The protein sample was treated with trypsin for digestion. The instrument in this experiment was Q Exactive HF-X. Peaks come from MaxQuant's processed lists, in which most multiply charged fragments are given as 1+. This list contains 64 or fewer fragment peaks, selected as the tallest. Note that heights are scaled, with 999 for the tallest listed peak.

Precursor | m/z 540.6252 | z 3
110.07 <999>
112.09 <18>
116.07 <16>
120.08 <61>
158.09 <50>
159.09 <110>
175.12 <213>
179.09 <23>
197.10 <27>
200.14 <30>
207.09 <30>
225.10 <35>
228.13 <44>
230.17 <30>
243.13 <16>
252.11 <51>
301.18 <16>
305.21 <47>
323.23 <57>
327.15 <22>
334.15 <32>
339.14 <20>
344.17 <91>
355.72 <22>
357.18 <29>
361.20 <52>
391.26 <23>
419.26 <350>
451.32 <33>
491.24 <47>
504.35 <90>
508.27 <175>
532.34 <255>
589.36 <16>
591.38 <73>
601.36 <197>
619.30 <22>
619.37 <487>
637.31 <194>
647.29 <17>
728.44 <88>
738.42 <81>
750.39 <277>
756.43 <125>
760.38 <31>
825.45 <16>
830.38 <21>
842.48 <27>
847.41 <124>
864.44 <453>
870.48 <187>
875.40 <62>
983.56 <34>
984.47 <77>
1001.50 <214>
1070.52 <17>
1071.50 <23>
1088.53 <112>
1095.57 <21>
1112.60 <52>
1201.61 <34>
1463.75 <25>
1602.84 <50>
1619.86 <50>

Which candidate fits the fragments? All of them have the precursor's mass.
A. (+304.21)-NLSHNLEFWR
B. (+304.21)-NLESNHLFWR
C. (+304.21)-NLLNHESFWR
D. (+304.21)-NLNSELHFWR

A = (+304.21)-NLSHNLEFWR. Ion matches (b and y): 16 for A, 8 for B, 8 for C and 8 for D.

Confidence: 99%
Peaks accounted for:
imm(H)	110.07
b3	619.37
y6	864.44
b1	419.26
y5	750.39
b2	532.34
y7	1001.50
y1	175.12
b3-H2O	601.36
y4	637.31
b5	870.48
y3	508.27
b4	756.43
y6-NH3	847.41
y8	1088.53
imm(W)	159.09
y2-NH3	344.17
a2	504.35
a4	728.44
b4-H2O	738.42
y7-NH3	984.47
a3	591.38
imm(F)	120.08
y2	361.20
b7	1112.60
int. HN	252.11
y1-NH3	158.09
parent	1619.86
tag ion	305.21
y3-NH3	491.24
int. NL	228.13
int. SH	225.10
y9	1201.61
b6	983.56
int. FW	334.15
int. SH-H2O	207.09
int. NL-CO	200.14
int. NLE	357.18
a5	842.48
int. SH-CO	197.10
y8-NH3	1071.50
a1	391.26
y4-H2O	619.30
b7-NH3	1095.57
int. SHN	339.14
imm(R-NH3)	112.09
y8-H2O	1070.52
int. LE	243.13